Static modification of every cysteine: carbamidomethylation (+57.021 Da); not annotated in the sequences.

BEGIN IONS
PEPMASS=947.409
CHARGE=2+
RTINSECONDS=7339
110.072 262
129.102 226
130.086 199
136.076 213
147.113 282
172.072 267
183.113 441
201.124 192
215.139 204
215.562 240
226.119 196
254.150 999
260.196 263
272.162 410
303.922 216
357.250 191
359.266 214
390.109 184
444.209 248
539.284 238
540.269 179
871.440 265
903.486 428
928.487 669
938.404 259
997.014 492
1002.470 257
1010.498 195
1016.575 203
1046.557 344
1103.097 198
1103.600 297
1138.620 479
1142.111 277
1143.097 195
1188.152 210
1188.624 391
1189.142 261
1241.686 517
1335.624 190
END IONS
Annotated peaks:
- 871.440: y(7)
- 1002.470: y(8)
- 1335.624: y(10)
- 938.404: prec-H2O 2+
Proposed peptide: QEDGEFWMSFSDFLR (60%)
Measured neutral mass: 1892.803 Da
Looks chimeric with: LTDNIFLEVLHSTDPQLSEAQSILR, charge 3, m/z 947.17; its peaks: b(2) 215.139, b(4) 444.209, y(8) 903.486, y(9) 1016.575, y(11) 1241.686

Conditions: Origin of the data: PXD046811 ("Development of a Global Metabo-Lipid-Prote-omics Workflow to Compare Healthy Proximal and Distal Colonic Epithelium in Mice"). Organism: Mus musculus. The sample: genotype: wild type; health: healthy. Protease used: trypsin. Instrument used: Q Exactive HF-X. Fragmentation used: HCD.